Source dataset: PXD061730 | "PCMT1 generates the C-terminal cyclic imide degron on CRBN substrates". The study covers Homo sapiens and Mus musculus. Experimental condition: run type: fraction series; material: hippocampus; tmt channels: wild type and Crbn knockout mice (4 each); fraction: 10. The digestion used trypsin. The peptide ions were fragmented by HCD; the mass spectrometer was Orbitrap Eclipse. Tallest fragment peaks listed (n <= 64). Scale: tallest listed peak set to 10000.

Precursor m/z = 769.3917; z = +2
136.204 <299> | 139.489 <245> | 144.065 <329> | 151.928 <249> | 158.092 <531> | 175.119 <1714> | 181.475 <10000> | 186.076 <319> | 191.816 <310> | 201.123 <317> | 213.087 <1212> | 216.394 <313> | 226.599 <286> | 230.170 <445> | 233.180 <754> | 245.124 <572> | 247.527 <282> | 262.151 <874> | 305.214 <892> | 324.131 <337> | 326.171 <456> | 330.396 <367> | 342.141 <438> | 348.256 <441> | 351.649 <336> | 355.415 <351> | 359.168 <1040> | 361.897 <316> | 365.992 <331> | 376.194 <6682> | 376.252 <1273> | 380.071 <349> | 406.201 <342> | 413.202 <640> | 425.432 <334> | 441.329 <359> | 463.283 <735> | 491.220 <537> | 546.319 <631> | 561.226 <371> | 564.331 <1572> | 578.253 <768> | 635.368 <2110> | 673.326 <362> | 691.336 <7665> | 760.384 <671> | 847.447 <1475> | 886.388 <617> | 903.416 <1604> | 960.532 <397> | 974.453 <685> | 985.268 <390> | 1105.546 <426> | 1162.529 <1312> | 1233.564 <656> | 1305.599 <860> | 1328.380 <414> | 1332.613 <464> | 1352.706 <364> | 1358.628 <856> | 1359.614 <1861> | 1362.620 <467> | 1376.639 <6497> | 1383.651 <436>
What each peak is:
* 175.12 = y1+ +R
* 262.15 = y2+ +S
* 376.19 = y3+ +N
* 491.22 = y4+ +D
* 578.25 = y5+ +S
* 691.34 = y6+ +L
* 903.42 = y8+ +PD
* 974.45 = y9+ +A
* 1162.53 = y11+ +ST
* 376.25 = b1+ +(+304.21)-A
* 463.28 = b2+ +S
* 564.33 = b3+ +T
* 635.37 = b4+ +A
* 847.45 = b6+ +PD
* 960.53 = b7+ +L
* 158.09 = y1-NH3+
* 245.12 = y2-NH3+
* 359.17 = y3-NH3+
* 561.23 = y5-NH3+
* 673.33 = y6-H2O+
* 886.39 = y8-NH3+
* 546.32 = b3-H2O+
* 348.26 = a1+
* 760.38 = precursor-H2O++
* 201.12 = internal LS
* 213.09 = internal PD
* 326.17 = internal PDL
* 413.20 = internal PDLS
* 305.21 = tag ion
Assignment: (+304.21)-ASTAPDLSDNSR
Assignment confidence: confident, 99%
Modified residues: a TMTpro tag on the N-terminus | Chemical formula: C56[13C]7H105N17[15N]2O25 | Calculated mass: 1536.7705 Da | Precursor mass error: -1.0 ppm | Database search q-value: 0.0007 | Termini: one end was not made by the enzyme